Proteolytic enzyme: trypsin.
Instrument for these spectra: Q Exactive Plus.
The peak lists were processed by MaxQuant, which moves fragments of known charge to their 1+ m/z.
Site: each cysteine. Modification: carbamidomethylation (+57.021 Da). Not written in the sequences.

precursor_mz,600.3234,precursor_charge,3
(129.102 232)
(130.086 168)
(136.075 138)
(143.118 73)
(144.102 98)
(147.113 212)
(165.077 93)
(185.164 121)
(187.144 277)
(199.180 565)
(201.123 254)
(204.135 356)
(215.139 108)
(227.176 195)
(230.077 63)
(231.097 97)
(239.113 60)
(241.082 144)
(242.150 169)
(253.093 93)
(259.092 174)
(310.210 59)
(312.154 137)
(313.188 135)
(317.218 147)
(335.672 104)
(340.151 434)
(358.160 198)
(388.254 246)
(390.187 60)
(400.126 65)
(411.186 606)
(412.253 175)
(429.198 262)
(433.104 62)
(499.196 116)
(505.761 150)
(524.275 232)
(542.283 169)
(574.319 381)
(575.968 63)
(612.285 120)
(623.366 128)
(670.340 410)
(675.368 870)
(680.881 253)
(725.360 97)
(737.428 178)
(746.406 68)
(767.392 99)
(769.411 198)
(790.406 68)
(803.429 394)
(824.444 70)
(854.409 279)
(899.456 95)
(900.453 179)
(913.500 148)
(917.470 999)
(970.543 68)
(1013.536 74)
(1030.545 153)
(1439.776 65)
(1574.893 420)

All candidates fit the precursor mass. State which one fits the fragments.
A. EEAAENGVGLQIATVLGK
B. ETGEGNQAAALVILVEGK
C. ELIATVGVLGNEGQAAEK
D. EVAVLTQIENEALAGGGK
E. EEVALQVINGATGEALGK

The answer is EEVALQVINGATGEALGK, option E.

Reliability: 99%
Marked peaks: y1 at 147.113; y2 at 204.135; y3 at 317.218; y4 at 388.254; y6 at 574.319; y7 at 675.368; y8 at 746.406; y9 at 803.429; y10 at 917.470; y11 at 1030.545; b2 at 259.092; b3 at 358.160; b4 at 429.198; b5 at 542.283; b6 at 670.340; b7 at 769.411; y1-H2O at 129.102; y1-NH3 at 130.086; y10-H2O at 899.456; y10-NH3 at 900.453; y11-NH3 at 1013.536; b2-H2O at 241.082; b3-H2O at 340.151; b4-H2O at 411.186; b5-H2O at 524.275; a2 at 231.097; int LQ at 242.150; int ALQ at 313.188; int VALQ at 412.253